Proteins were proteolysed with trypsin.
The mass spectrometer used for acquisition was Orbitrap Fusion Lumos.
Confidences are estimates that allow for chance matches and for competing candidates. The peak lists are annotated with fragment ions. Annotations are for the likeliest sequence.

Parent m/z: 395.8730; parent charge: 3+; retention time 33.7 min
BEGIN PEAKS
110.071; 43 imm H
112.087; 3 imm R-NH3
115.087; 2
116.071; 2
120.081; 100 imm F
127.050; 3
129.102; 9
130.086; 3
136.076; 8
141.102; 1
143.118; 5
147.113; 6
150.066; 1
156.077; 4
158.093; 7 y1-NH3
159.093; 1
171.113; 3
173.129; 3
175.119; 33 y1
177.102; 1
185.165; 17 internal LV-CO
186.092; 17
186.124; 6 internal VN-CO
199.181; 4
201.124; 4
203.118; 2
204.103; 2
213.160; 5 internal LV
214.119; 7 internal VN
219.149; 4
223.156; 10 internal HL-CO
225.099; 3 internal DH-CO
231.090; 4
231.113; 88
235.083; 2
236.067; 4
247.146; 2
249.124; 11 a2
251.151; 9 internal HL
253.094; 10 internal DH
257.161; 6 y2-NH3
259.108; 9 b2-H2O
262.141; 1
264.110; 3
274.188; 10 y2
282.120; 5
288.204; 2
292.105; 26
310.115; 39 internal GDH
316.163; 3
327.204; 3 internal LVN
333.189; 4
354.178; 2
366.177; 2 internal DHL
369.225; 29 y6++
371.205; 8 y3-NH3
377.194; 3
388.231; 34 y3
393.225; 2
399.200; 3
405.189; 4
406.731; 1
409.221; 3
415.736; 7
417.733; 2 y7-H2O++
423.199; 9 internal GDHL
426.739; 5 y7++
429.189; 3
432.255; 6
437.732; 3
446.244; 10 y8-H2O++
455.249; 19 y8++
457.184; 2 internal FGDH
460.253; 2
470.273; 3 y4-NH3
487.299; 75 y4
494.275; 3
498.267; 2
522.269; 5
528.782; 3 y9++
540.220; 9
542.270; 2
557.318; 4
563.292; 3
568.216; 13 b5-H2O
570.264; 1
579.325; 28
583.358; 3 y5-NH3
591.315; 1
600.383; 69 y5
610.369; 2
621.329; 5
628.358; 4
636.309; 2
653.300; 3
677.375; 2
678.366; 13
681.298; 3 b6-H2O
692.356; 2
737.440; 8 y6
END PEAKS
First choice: EFGDHLVNVR (prob. 0.99)
Mods: none; Chemical formula: C52H80N16O16; Monoisotopic mass: 1184.5938 Da; Cleavages seen: 9 of 9; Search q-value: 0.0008; Neutral mass: 1184.597 Da